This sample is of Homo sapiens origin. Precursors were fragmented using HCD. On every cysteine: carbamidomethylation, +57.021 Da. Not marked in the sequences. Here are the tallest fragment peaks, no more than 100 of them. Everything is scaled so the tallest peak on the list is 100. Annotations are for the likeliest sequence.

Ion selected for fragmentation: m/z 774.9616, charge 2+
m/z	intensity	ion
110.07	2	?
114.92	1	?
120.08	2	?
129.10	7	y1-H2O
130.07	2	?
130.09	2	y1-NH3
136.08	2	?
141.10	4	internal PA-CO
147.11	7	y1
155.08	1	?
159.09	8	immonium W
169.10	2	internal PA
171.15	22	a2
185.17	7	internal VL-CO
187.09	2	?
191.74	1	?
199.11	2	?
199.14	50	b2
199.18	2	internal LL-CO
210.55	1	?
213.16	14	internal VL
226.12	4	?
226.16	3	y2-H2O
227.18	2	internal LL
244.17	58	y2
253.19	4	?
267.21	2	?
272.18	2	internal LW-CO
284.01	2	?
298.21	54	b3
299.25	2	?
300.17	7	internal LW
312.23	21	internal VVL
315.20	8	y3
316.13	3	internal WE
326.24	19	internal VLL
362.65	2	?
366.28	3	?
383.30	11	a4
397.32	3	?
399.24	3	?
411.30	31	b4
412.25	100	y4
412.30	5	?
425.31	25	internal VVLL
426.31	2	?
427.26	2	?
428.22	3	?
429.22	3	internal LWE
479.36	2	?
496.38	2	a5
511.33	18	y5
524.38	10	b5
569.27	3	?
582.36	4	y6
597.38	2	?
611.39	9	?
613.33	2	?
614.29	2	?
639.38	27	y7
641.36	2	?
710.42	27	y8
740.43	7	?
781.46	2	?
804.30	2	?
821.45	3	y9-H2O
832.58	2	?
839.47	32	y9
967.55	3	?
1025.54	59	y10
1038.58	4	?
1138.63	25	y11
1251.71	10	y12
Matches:
1. VVVLLWEAGAVPAPK: 99%
Mods: none
Theoretical neutral mass: 1547.9076 Da
Precursor mass error: +0.7 ppm
Explained intensity: 88%
Bond coverage: 13 of 14
Taxon: Homo sapiens
Neutral mass: 1547.909 Da
Order not shown by the fragments: none